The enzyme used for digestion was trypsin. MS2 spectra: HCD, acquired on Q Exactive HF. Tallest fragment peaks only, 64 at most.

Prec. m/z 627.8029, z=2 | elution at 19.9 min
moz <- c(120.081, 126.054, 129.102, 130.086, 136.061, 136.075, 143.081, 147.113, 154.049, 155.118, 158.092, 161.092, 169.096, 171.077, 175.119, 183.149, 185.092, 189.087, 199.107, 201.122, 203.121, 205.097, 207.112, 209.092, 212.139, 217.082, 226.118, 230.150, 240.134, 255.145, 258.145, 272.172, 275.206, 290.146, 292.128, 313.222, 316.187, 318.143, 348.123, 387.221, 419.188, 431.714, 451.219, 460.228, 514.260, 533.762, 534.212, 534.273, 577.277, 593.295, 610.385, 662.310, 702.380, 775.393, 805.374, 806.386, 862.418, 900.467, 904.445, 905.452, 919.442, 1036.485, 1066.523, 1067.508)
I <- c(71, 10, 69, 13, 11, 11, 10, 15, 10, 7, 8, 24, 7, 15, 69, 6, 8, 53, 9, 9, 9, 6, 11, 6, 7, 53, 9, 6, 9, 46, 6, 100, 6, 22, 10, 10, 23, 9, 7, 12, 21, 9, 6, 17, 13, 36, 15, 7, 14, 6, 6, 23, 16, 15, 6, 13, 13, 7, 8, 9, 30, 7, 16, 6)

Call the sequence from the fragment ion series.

Taking the precursor at m/z 627.8029 with its charge of 2+, we get a neutral mass of 1253.591 Da.

y ladder, read from the C-terminal end, beginning with water plus a proton (19.018):
y1 175.119: +156.101 = R
y2 290.146: +115.027 = D
y3 419.188: +129.042 = E
y4 534.212: +115.024 = D
y5 662.310: +128.098 = K
y6 775.393: +113.083 = L/I
y7 862.418: +87.025 = S
y8 919.442: +57.024 = G
y9 1066.523: +147.081 = F
Remaining mass between the last y ion and MH+: 188.08 = maybe G + M, or S + T; order not shown

b ions: N-terminus first, starting mass one proton (1.007):
b2 189.087: +188.080 = maybe G + M, or S + T; order not shown
b 593.295: +404.208 = an unread stretch

Together the steps give [gap 188.080]FGSLKDEDR, with each open stretch written as its mass. L = Leu or Ile.

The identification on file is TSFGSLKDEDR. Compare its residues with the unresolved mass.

TS accounts for the 188.080 gap (calc. 188.080).
Peptide mass: 1253.589 Da (calculated).

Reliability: almost certain
Peak annotations: 120.081 (imm(F)); 175.119 (y1); 189.087 (b2); 533.762 (y9++); 919.442 (y8); 161.092 (a2); 662.310 (y5); 290.146 (y2); 419.188 (y3); 460.228 (y8++); 1066.523 (y9); 775.393 (y6); 534.212 (y4); 171.077 (b2-H2O); 577.277 (y10++); 862.418 (y7); 292.128 (SFG internal); 201.122 (SL internal); 240.134 (GSL-H2O internal); 431.714 (y7++); 318.143 (b3-H2O); 158.092 (y1-NH3); 258.145 (GSL internal); 451.219 (y8-H2O++); 205.097 (FG internal); 593.295 (b6)